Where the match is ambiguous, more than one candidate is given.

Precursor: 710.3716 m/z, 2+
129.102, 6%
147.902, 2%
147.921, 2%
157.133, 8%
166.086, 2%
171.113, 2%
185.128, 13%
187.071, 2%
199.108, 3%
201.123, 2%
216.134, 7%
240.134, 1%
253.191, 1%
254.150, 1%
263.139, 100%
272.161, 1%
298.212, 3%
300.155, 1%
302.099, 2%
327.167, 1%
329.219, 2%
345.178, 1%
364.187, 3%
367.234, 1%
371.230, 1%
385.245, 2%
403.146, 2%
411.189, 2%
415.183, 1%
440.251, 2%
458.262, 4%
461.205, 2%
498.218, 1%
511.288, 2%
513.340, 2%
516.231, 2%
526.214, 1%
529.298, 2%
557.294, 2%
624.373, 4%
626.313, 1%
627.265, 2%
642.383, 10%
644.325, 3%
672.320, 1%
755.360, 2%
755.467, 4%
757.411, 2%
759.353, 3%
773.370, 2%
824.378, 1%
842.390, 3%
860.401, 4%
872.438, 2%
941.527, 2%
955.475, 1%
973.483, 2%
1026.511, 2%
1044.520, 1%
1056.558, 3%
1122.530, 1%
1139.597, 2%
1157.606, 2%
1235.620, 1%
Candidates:
1) IAISKELGEDTPF	almost certain
Modifications: none; Formula: C64H102N14O22; Calculated monoisotopic mass: 1418.7293 Da; Intensity explained: 77%; Cleavages seen: 10 of 12; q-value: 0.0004; Organism: Caenorhabditis elegans; Measured neutral mass: 1418.729 Da; Termini: one end was not made by the enzyme
Annotated peaks:
  166.09 y1+
  263.14 y2+
  364.19 y3+
  1122.53 y10+
  1235.62 y11+
  185.13 b2+
  298.21 b3+
  385.25 b4+
  513.34 b5+
  642.38 b6+
  755.47 b7+
  941.53 b9+
  1056.56 b10+
  1157.61 b11+
  461.21 y4-H2O+
  367.23 b4-H2O+
  624.37 b6-H2O+
  1139.60 b11-H2O+
  157.13 a2+
  171.11 internal-LG
  187.07 internal-GE
  199.11 internal-TP
  201.12 internal-IS
  216.13 internal-SK
  254.15 internal-AIS-H2O
  272.16 internal-AIS
  300.16 internal-ELG
  302.10 internal-GED
  327.17 internal-SKE-H2O
  329.22 internal-ISK
  345.18 internal-SKE
  371.23 internal-KEL
  403.15 internal-GEDT
  415.18 internal-LGED
  458.26 internal-ISKE

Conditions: The sample originates from Caenorhabditis elegans. Recorded for this sample: strain: syp-4::ha(ie29); gfp::cosa-1(meIs8); genotype: HA-tagged SYP-4, GFP-tagged COSA-1; material: meiotic nuclei from germline; time: young adult (48 hours after L1); medium: peptone-enriched nematode growth medium with E. coli OP50; treatment: bait: anti-HA antibody (SYP-4::HA); extract: anti-HA immunoprecipitation, in-gel digestion. The proteins had been digested by chymotrypsin.